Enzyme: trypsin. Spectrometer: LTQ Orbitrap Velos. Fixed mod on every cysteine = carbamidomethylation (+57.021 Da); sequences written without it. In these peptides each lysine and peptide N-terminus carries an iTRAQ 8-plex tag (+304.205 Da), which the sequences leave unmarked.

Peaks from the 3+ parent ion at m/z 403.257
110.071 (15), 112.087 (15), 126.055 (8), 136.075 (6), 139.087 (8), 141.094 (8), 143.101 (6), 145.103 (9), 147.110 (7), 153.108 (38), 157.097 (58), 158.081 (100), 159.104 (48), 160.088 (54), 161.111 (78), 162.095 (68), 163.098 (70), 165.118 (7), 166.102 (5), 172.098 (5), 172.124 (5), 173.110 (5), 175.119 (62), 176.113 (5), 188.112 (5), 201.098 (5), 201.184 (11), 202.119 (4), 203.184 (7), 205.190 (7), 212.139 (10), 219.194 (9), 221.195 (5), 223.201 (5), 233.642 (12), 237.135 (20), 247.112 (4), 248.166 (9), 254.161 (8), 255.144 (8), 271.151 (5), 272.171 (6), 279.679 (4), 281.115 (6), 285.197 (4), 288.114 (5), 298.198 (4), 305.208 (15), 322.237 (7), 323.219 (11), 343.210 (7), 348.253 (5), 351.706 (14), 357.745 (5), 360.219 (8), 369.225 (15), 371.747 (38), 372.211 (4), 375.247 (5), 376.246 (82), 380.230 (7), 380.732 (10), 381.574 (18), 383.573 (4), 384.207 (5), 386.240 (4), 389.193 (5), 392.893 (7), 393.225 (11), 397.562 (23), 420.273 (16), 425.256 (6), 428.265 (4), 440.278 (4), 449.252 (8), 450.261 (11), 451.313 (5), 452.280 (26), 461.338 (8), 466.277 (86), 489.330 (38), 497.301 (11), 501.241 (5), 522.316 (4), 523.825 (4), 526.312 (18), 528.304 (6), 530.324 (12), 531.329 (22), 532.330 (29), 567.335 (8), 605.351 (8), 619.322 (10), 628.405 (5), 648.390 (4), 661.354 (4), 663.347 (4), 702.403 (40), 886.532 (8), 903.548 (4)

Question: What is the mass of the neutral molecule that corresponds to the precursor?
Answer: The value is 1206.749 Da, the product of (m/z − 1.00728) and 3.

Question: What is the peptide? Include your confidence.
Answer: ALPRPPPR (0.99)

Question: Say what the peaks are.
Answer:
y1: 175.12
y2: 272.17
y3: 369.23
y4: 466.28
y4++: 233.64
y6++: 360.22
b1: 376.25
b2: 489.33
b4++: 371.75
b5++: 420.27
y2-H2O: 254.16
y2-NH3: 255.14
y4-NH3: 449.25
y5-NH3: 605.35
y6-NH3: 702.40
y6-NH3++: 351.71
a1: 348.25
a2: 461.34
imm(R-NH3): 112.09

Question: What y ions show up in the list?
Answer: y1, y2, y3, y4 and y6.

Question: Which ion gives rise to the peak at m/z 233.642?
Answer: mz=233.642; ion=y4++; description=the last 4 residues (PPPR), charge 2+

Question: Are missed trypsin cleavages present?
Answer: None.